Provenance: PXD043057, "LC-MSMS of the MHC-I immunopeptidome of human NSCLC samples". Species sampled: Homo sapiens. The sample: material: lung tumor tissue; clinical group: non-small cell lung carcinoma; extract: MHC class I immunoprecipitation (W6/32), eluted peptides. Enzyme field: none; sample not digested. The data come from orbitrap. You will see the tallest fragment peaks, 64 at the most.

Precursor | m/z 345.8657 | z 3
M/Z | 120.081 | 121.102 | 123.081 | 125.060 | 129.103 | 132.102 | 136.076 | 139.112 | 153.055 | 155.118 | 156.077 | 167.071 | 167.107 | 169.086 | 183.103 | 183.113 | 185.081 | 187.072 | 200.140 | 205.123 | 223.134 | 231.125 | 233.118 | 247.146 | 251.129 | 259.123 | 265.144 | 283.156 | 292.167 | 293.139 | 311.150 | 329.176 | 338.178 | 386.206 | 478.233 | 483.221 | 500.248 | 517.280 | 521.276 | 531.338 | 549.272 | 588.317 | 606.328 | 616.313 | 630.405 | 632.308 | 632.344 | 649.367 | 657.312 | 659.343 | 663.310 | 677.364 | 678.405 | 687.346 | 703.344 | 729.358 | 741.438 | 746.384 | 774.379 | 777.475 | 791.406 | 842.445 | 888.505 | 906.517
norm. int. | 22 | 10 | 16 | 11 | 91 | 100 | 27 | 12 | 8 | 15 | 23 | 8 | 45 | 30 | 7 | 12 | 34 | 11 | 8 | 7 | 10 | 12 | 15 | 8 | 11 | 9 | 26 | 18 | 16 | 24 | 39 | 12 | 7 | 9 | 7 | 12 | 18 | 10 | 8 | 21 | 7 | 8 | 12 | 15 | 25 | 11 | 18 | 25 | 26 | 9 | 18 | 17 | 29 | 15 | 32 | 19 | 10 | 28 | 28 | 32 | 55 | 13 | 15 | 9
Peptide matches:
#1 KYKDAANLL, near certain, 99%
Elemental formula: C47H78N12O14; Precursor mass error: -0.7 ppm; Share of listed intensity explained: 25%; Backbone bonds with an ion: 5 of 8; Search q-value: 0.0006; Protein: Kinesin light chain 1 (KLC1, Q07866); Species: Homo sapiens; Measured neutral mass: 1034.575 Da
Peak labels:
  132.102 y1+ +L
  292.167 b2+ +KY
  606.328 b5+ +KDA
  677.364 b6+ +A
  791.406 b7+ +N
  517.280 b4-H2O+
  588.317 b5-H2O+
  774.379 b7-NH3+
  649.367 a6+
  386.206 internal-KDAA
  478.233 internal-YKDA
  136.076 imm. Y